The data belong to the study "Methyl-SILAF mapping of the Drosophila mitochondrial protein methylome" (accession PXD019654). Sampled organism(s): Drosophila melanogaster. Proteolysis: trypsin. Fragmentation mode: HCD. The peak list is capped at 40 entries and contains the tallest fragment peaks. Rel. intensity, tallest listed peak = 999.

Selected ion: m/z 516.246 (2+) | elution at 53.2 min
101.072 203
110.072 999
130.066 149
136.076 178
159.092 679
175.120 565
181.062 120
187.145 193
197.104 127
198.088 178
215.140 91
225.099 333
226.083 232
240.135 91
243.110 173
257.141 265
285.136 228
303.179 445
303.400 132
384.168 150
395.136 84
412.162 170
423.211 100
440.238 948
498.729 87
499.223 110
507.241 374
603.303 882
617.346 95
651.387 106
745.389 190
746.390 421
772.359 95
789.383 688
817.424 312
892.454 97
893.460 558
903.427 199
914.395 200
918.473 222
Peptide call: QNWYHQR, high
Modifications: none; Elemental formula: C46H62N16O12; Backbone bonds with an ion: 6 of 6; Residues whose order the peaks leave open: none
Peak identities: 175.120: y1, 303.179: y2, 440.238: y3, 603.303: y4, 789.383: y5, 903.427: y6, 243.110: b2, 423.211: y3-17, 772.359: y5-17, 225.099: b2-18, 226.083: b2-17, 412.162: b3-17, 101.072: a1, 507.241: parent-18(2+), 110.072: H immonium, 136.076: Y immonium, 159.092: W immonium